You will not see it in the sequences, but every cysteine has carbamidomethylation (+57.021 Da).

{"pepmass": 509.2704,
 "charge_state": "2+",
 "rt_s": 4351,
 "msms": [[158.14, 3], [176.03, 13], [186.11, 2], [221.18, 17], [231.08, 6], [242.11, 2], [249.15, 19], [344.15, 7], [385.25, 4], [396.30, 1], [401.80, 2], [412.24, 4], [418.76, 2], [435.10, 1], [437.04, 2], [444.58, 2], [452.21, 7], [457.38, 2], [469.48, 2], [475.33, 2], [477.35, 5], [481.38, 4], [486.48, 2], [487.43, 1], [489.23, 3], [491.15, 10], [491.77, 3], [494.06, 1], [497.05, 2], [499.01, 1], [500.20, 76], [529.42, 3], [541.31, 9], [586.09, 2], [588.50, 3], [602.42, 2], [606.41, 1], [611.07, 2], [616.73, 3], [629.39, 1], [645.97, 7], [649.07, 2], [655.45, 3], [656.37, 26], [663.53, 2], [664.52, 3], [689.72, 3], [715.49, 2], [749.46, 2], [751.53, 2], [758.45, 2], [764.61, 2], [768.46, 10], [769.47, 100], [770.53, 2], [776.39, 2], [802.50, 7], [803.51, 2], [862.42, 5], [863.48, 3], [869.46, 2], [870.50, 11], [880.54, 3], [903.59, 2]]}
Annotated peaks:
- y2, 242.11
- y4, 412.24
- y5, 541.31
- y6, 656.37
- y7, 769.47
- y7(2+), 385.25
- y8, 870.50
- b2, 249.15
- b4, 477.35
- b7, 776.39
- b8, 863.48
- b2-H2O, 231.08
- b3-H2O, 344.15
- b7-H2O, 758.45
- a2, 221.18
- p-H2O(2+), 500.20
- y7 iso1, 770.53
Proposed peptide: FTLDEGLSK[Label:13C(6)15N(2)] - 99%
PTMs: a heavy SILAC label on K9
Explained intensity: 68%
Bond coverage: 7 of 8
Protein match: Valine--tRNA ligase (valS, A6QHJ8)
Taxon: Staphylococcus aureus
Stretches of unproven order: G6-L7

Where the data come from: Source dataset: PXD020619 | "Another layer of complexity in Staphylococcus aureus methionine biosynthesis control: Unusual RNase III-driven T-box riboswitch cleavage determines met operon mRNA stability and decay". The sample analysed here came from Staphylococcus aureus subsp. aureus str. Newman. Digest: trypsin. Fragmentation method: CID. Fragment masses are of low resolution, good to about 0.5 m/z.